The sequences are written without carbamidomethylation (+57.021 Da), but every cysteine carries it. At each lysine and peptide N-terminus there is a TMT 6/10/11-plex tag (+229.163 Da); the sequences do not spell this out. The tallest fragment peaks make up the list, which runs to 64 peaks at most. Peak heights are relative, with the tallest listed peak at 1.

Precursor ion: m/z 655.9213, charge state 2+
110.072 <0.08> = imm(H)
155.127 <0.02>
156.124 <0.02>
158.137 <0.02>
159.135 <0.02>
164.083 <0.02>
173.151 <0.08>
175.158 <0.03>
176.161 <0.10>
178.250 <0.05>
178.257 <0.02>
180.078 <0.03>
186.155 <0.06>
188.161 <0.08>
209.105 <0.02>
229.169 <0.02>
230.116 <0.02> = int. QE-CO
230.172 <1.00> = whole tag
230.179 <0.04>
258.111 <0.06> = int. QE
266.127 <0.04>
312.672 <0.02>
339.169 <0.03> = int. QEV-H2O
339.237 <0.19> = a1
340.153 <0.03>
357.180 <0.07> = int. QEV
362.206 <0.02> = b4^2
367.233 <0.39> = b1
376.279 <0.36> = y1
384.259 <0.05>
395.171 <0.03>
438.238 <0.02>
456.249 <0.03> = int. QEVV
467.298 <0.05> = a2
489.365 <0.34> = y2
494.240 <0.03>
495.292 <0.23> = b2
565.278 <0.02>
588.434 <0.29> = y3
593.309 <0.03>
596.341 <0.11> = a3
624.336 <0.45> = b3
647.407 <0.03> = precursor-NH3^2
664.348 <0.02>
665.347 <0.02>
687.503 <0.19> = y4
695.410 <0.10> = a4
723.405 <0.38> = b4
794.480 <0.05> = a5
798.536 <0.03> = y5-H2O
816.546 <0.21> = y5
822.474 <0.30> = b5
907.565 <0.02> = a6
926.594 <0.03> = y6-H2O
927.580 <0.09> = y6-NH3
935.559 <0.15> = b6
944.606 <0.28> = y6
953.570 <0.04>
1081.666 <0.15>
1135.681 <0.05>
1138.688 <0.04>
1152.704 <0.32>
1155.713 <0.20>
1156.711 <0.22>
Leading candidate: HQEVVLK, 99%
Molecular formula: C54[13C]8H105N13[15N]2O15
Calculated mass: 1309.8124 Da
Explained intensity: 74%
Bond coverage: 6 of 6
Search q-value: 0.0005
Protein: Hydro-lyase, Fe-S type, tartrate/fumarate subfamily, alpha subunit (Dhaf_4397, B8FVK0)
Species: Desulfitobacterium hafniense
Precursor neutral mass: 1309.828 Da
Order taken from the database: none

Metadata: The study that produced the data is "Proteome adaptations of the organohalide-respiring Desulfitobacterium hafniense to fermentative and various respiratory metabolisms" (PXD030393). The biological source of the sample is Desulfitobacterium hafniense DCB-2. The peptides come from proteins digested with trypsin. The measurements used Orbitrap Fusion Lumos as the mass spectrometer and HCD for fragmentation.